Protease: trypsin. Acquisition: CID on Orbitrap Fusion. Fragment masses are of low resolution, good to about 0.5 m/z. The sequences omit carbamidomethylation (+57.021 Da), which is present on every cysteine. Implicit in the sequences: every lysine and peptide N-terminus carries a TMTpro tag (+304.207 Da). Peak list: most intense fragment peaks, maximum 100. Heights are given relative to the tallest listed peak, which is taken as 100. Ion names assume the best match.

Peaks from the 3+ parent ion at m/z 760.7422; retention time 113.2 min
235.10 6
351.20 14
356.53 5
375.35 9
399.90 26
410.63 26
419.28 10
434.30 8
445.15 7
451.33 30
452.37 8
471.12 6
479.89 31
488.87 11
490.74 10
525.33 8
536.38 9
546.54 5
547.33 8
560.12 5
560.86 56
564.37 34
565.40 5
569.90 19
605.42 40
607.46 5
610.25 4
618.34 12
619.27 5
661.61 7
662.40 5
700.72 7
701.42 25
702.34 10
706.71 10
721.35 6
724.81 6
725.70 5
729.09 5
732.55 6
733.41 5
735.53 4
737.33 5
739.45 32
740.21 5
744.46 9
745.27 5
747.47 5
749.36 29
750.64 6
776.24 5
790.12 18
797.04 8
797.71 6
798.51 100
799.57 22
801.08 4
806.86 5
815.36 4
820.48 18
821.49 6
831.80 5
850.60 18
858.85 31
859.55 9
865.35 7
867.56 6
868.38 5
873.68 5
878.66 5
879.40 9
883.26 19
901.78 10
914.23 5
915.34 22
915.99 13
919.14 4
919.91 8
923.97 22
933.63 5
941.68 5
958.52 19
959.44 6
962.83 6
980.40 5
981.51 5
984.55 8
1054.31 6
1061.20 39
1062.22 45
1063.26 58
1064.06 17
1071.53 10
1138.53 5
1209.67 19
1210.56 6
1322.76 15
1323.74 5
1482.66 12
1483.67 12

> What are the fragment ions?
y(3)^2+ 351.20; b(4)^2+ 375.35; y(4)^2+ 399.90; y(1) 451.33; y(1) iso1 452.37; y(5)^2+ 479.89; b(6)^2+ 490.74; y(6)^2+ 536.38; b(8)-18^2+ 560.86; y(2) 564.37; y(2) iso1 565.40; b(8)^2+ 569.90; b(9)^2+ 605.42; y(8)^2+ 607.46; b(3) 618.34; b(3) iso1 619.27; y(3) 701.42; y(3) iso1 702.34; b(4) 749.36; y(4) 798.51; y(4) iso1 799.57; b(5) 820.48; b(5) iso1 821.49; b(13)^2+ 858.85; y(13)^2+ 867.56; y(14)^2+ 923.97; y(5) 958.52; y(5) iso1 959.44; b(6) 980.40; y(6) 1071.53; b(8) 1138.53; b(9) 1209.67; b(9) iso1 1210.56; b(10) 1322.76; b(10) iso1 1323.74; b(11) 1482.66; b(11) iso1 1483.67

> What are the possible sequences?
EIAMACSAALCPHLK
Posterior probability: 99%

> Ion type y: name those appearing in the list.
y1, y2, y3, y4, y5, y6, y8, y13 and y14.